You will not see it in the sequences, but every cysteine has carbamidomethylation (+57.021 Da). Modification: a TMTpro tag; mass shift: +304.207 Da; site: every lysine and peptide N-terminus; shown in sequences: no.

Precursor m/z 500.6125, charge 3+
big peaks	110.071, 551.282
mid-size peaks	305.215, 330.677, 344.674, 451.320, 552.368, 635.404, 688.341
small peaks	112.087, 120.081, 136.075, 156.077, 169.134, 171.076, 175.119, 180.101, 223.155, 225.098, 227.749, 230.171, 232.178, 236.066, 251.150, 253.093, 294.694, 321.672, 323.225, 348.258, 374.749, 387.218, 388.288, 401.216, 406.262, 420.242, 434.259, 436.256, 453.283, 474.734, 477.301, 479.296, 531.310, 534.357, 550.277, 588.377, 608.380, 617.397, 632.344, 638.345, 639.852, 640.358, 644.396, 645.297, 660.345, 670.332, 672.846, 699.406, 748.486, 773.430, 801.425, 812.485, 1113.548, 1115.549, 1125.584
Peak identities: 110.071 -> imm. H | 223.155 -> internal HL-CO | 225.098 -> internal DH-CO | 251.150 -> internal HL | 253.093 -> internal DH | 305.215 -> whole tag | 344.674 -> b3 2+ | 401.216 -> b4 2+ | 436.256 -> b1 | 451.320 -> y1 | 474.734 -> b5 2+ | 534.357 -> y2-H2O | 551.282 -> b2 | 552.368 -> y2 | 635.404 -> y3-CH4SO | 660.345 -> a3 | 670.332 -> b3-H2O | 688.341 -> b3 | 699.406 -> y3 | 748.486 -> y4-CH4SO | 773.430 -> a4 | 801.425 -> b4 | 812.485 -> y4
Plausible peptides:
1. MDHLM(ox)TK	firm, 99%
Monoisotopic mass: 1498.8133 Da
Precursor mass error: +1.6 ppm
Matched intensity: 73%
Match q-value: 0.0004
Protein's organism: Homo sapiens
Precursor neutral mass: 1498.816 Da

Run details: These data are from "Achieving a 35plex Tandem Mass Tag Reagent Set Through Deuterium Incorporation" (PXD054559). Species sampled: Homo sapiens. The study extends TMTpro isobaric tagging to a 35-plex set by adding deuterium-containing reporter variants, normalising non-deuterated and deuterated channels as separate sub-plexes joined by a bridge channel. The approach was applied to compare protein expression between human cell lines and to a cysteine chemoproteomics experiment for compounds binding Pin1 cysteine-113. Cell lysis in 8 M urea/EPPS, reduction (TCEP), alkylation (iodoacetamide), chloroform-methanol precipitation, Lys-C/trypsin digestion, TMTpro/TMTproD labelling with bridge channel, pooling, Sep-Pak desalting; Orbitrap Exploris 480 / Eclipse LC-MS/MS. Recorded for this sample: material: cells. Digested with trypsin. MS/MS fragmentation: HCD.